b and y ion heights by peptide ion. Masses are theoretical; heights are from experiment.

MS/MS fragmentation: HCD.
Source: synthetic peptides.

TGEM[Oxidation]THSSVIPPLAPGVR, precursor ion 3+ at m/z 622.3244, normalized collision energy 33
• 403.748	100 = y8++
• 709.436	83 = y7
• 806.488	79 = y8
• 355.221	33 = y7++
• 946.393	32 = b9
• 1059.478	23 = b10
• 428.262	21 = y4
• 612.383	20 = y6
• 499.299	20 = y5
• 847.325	13 = b8
• 760.293	6 = b7
• 175.119	6 = y1
• 673.261	6 = b6
• 424.166	5 = b8++
• 214.634	2 = y4++
• 473.700	1 = b9++
• 919.572	1 = y9
• 380.650	1 = b7++
• 159.076	1 = b2
• 250.153	1 = y5++

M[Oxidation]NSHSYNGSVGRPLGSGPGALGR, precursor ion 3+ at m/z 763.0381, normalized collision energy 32
• 901.469	100 = y19++
• 857.953	39 = y18++
• 969.998	34 = y20++
• 776.421	28 = y17++
• 1013.514	23 = y21++
• 719.400	21 = y16++
• 981.548	18 = y11
• 262.086	12 = b2
• 597.839	10 = y13++
• 486.177	8 = b4
• 653.783	7 = b12++
• 771.411	5 = y9
• 349.118	5 = b3
• 175.119	4 = y1
• 573.209	4 = b5
• 1070.536	4 = y22++
• 690.889	4 = y15++
• 627.357	3 = y7
• 491.277	3 = y11++

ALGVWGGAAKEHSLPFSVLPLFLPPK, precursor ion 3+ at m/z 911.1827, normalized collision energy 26
• 911.510	100 = b10
• 341.218	44 = y3
• 1354.813	16 = y12
• 242.150	15 = b3
• 689.367	13 = b14++
• 811.508	11 = y7
• 961.020	11 = b19++
• 1377.727	8 = b14
• 677.910	8 = y12++
• 1196.165	7 = y22++
• 632.825	7 = b13++
• 584.319	7 = b6
• 1103.125	6 = y21++
• 1110.692	5 = y10
• 527.298	5 = b5
• 924.592	5 = y8
• 454.302	4 = y4
• 185.128	4 = b2
• 147.113	4 = y1
• 1010.585	3 = y18++
• 1023.660	3 = y9
• 244.166	3 = y2
• 589.309	3 = b12++
• 737.894	3 = b15++
• 1074.614	2 = y20++

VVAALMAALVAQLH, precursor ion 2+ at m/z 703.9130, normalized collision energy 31
• 156.077	100 = y1
• 270.181	62 = b3
• 953.524	61 = y9
• 199.144	61 = b2
• 468.257	58 = y4
• 822.483	51 = y8
• 341.218	50 = b4
• 751.446	42 = y7
• 567.325	37 = y5
• 269.161	29 = y2
• 680.409	29 = y6
• 1066.608	26 = y10
• 454.302	22 = b5
• 1208.682	22 = y12
• 397.219	20 = y3
• 727.417	15 = b8
• 1137.645	15 = y11
• 656.380	12 = b7
• 585.343	11 = b6
• 840.501	6 = b9

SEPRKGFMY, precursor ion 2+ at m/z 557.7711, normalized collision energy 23
• 449.734	100 = y7++
• 898.460	39 = y7
• 217.082	25 = b2
• 467.234	21 = b8++
• 802.421	11 = b7
• 182.081	9 = y1
• 313.122	9 = y2
• 933.461	8 = b8
• 514.255	3 = y8++
• 655.352	3 = b6
• 598.331	3 = b5
• 801.408	2 = y6
• 645.307	2 = y5
• 470.236	1 = b4
• 401.714	1 = b7++

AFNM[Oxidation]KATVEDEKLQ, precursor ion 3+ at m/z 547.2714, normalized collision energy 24
• 711.351	100 = y12++
• 219.113	47 = b2
• 761.368	43 = y6
• 632.325	35 = y5
• 780.371	23 = b7
• 390.689	19 = b7++
• 517.298	13 = y4
• 147.076	13 = y1
• 654.329	11 = y11++
• 504.745	11 = b9++
• 430.722	10 = y7++
• 440.223	9 = b8++
• 562.258	8 = b10++
• 747.369	8 = b13++
• 860.436	8 = y7
• 879.439	8 = b8
• 388.255	7 = y3
• 381.187	7 = y6++
• 580.812	6 = y10++
• 260.160	6 = y2
• 784.885	6 = y13++
• 333.156	6 = b3
• 480.191	5 = b4
• 340.165	4 = b6++
• 961.484	4 = y8
• 608.286	4 = b5
• 316.666	3 = y5++
• 626.779	2 = b11++
• 690.827	2 = b12++
• 1032.521	2 = y9
• 481.245	2 = y8++
• 304.647	1 = b5++
• 1160.616	1 = y10
• 1252.551	1 = b11
• 1008.482	1 = b9
• 1123.509	1 = b10

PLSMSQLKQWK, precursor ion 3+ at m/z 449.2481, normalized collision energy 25
• 568.300	100 = y9++
• 624.842	52 = y10++
• 443.247	14 = b8++
• 211.144	12 = b2
• 459.264	9 = y7++
• 524.784	8 = y8++
• 589.346	7 = y4
• 917.520	7 = y7
• 702.430	6 = y5
• 147.113	5 = y1
• 461.251	4 = y3
• 333.192	4 = y2
• 298.176	2 = b3
• 644.307	2 = b6
• 830.488	2 = y6
• 351.719	1 = y5++
• 507.276	1 = b9++
• 516.249	1 = b5
• 429.217	1 = b4
• 1048.561	1 = y8
• 600.316	1 = b10++
• 1013.545	1 = b9
• 757.391	1 = b7
• 295.176	1 = y4++
• 415.748	1 = y6++
• 885.486	1 = b8
• 1135.593	1 = y9

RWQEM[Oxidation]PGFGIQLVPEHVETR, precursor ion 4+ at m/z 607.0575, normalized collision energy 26
• 867.432	100 = y7
• 839.949	58 = y15++
• 747.324	50 = b5
• 560.302	48 = y15+++
• 434.220	47 = y7++
• 604.325	38 = y10++
• 689.378	30 = y12++
• 600.289	29 = b4
• 374.166	27 = b5++
• 483.754	21 = y8++
• 901.398	19 = b7
• 451.203	18 = b7++
• 762.912	17 = y13++
• 717.354	15 = b18+++
• 553.248	14 = b9++
• 471.246	14 = b3
• 966.500	13 = y8
• 1105.488	12 = b9
• 540.296	12 = y9++
• 791.423	9 = y14++
• 1079.584	8 = y9
• 276.167	8 = y2
• 524.737	4 = b8++
• 660.867	4 = y11++
• 300.648	4 = b4++
• 403.219	3 = y10+++
• 730.361	3 = b12++
• 343.188	3 = b2
• 405.209	3 = y3
• 175.119	3 = y1
• 508.944	2 = y13+++
• 321.172	2 = y5++

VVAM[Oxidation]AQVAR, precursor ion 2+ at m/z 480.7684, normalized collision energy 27
• 762.393	100 = y7
• 199.144	77 = b2
• 381.700	66 = y7++
• 544.320	46 = y5
• 691.356	21 = y6
• 431.234	21 = y8++
• 270.181	16 = b3
• 473.283	16 = y4
• 346.181	15 = y6++
• 345.224	12 = y3
• 246.156	10 = y2
• 861.461	7 = y8
• 175.119	7 = y1
• 417.217	5 = b4
• 488.254	2 = b5
• 616.312	1 = b6
• 715.381	1 = b7
• 272.664	1 = y5++
• 786.418	1 = b8

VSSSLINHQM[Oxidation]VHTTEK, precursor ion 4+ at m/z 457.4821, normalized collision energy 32
• 677.333	100 = y11++
• 777.391	81 = y13++
• 620.791	77 = y10++
• 563.769	68 = y9++
• 733.875	53 = y12++
• 478.251	48 = y4
• 615.310	40 = y5
• 187.108	34 = b2
• 377.203	31 = y3
• 147.113	29 = y1
• 989.472	28 = y8
• 489.586	23 = y12+++
• 518.596	21 = y13+++
• 547.607	18 = y14+++
• 861.413	17 = y7
• 714.378	15 = y6
• 276.155	15 = y2
• 451.891	13 = y11+++
• 820.907	11 = y14++
• 1126.531	10 = y9
• 308.158	9 = y5++
• 1240.574	8 = y10
• 376.182	3 = y9+++
• 495.240	3 = y8++
• 414.196	3 = y10+++
• 725.859	3 = b13++
• 431.210	3 = y7++
• 357.693	3 = y6++

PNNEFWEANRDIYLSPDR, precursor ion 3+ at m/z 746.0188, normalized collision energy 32
• 1069.998	100 = y17++
• 817.900	100 = y13++
• 891.434	95 = y14++
• 1012.977	92 = y16++
• 212.103	73 = b2
• 175.119	60 = y1
• 724.860	54 = y12++
• 660.339	51 = y11++
• 955.955	36 = y15++
• 326.146	32 = b3
• 455.188	28 = b4
• 750.378	24 = y6
• 474.231	24 = y4
• 863.462	21 = y7
• 587.315	17 = y5
• 387.199	14 = y3
• 624.820	10 = y10++
• 687.297	9 = b11++
• 978.489	8 = y8
• 602.257	7 = b5
• 567.799	6 = y9++
• 743.839	3 = b12++
• 1031.469	2 = b17++
• 788.336	2 = b6
• 825.371	1 = b13++
• 917.379	1 = b7
• 290.146	1 = y2
• 1373.587	1 = b11
• 237.619	1 = y4++